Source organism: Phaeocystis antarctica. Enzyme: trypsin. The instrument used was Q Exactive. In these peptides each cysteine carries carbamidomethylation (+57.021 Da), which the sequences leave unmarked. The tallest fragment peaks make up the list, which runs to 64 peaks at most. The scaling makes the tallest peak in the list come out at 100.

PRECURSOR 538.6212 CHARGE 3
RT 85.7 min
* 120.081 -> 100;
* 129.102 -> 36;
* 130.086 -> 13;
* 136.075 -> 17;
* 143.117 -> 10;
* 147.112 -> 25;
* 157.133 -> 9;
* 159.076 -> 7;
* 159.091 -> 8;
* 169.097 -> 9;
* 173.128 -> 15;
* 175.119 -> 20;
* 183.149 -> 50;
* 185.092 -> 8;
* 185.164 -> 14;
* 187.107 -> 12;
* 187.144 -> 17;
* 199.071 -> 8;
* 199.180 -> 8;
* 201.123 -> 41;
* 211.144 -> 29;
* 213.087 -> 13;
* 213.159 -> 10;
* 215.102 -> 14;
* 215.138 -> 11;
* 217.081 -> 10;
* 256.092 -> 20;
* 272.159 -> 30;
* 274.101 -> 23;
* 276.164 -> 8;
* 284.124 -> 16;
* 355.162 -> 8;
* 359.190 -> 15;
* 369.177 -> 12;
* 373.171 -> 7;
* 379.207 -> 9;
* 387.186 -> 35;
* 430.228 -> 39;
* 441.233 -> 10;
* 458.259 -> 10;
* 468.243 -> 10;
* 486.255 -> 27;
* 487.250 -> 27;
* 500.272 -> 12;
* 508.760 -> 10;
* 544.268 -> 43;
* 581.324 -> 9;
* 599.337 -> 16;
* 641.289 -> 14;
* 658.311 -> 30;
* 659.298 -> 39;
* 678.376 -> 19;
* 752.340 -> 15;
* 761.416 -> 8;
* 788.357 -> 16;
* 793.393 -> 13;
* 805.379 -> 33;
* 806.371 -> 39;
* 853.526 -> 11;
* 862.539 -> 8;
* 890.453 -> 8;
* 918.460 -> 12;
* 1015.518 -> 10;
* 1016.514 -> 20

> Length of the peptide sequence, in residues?
The peptide has 16 residues.

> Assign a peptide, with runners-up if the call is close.
VDTGLIPLFNGGPGEK [99%]

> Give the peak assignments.
| m/z | ion |
|---|---|
| 120.081 | imm(F) |
| 129.102 | y1-H2O |
| 130.086 | y1-NH3 |
| 147.112 | y1 |
| 159.076 | int. TG |
| 183.149 | int. IP-CO |
| 187.107 | a2 |
| 199.071 | int. DT-H2O |
| 211.144 | int. IP |
| 215.102 | b2 |
| 217.081 | int. DT |
| 256.092 | int. DTG-H2O |
| 272.159 | int. TGL |
| 274.101 | int. DTG |
| 284.124 | int. PGE |
| 355.162 | b4-H2O |
| 373.171 | b4 |
| 387.186 | int. DTGL |
| 430.228 | y4 |
| 458.259 | a5 |
| 468.243 | b5-H2O |
| 486.255 | b5 |
| 487.250 | y5 |
| 544.268 | y6 |
| 581.324 | b6-H2O |
| 599.337 | b6 |
| 641.289 | y7-NH3 |
| 658.311 | y7 |
| 678.376 | b7-H2O |
| 788.357 | y8-NH3 |
| 805.379 | y8 |
| 918.460 | y9 |
| 1015.518 | y10 |

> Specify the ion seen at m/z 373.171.
Identity of m/z 373.171: b4 - the first 4 residues (VDTG), charge 1+.